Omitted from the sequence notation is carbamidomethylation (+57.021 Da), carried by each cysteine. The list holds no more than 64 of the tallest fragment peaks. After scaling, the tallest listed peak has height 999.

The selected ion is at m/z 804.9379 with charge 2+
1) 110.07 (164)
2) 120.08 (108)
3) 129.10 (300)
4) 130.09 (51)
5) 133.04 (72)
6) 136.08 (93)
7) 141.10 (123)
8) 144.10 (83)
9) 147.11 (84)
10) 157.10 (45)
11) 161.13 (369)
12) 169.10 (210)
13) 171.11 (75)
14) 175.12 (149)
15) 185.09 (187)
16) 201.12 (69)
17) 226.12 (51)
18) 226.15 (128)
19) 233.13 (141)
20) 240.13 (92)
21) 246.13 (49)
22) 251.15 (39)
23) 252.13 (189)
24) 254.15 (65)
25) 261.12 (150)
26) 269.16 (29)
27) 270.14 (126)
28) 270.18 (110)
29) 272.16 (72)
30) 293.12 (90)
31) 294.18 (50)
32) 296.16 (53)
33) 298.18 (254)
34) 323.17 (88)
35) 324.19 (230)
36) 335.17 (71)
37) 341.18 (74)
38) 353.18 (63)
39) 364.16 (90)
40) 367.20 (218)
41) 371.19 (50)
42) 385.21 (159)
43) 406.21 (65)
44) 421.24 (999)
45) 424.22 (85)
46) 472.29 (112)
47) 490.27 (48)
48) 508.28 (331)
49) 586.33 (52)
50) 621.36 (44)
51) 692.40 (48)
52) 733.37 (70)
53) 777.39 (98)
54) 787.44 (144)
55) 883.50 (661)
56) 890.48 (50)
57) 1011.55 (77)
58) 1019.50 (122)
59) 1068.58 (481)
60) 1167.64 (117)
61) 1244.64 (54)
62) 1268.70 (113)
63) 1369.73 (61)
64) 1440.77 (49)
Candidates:
1. APATTVGQPSLNPLSR - very strong, 99%
Molecular formula: C69H117N21O23; Theoretical neutral mass: 1607.8631 Da; Error: -1.2 ppm; Bond coverage: 10 of 15; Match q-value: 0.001; Measured neutral mass: 1607.861 Da; Order not fixed by the main ion series: A1-P2, P9-L11, P13-S15
Peak identities:
a2	141.10
b2	169.10
y1	175.12
b3	240.13
PAT-H2O internal	252.13
PAT internal	270.14
PSL internal	298.18
b4-H2O	323.17
b4	341.18
PATT internal	371.19
b5-H2O	424.22
y4	472.29
y5	586.33
y8	883.50
y9	1011.55
y10	1068.58
y11	1167.64
y12	1268.70
y13	1369.73
y14	1440.77

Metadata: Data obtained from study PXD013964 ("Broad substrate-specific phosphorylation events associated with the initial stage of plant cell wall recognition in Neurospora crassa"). Origin (species): Neurospora crassa. Sample conditions: strain: FGSC 2489; genotype: wild type; medium: Vogel's salts, pre-grown on 2% sucrose; treatment: glucomannodextrins; dose: 2 mM; time: 2 minute. Peptides were generated by digestion with trypsin. MS/MS acquired on Q Exactive.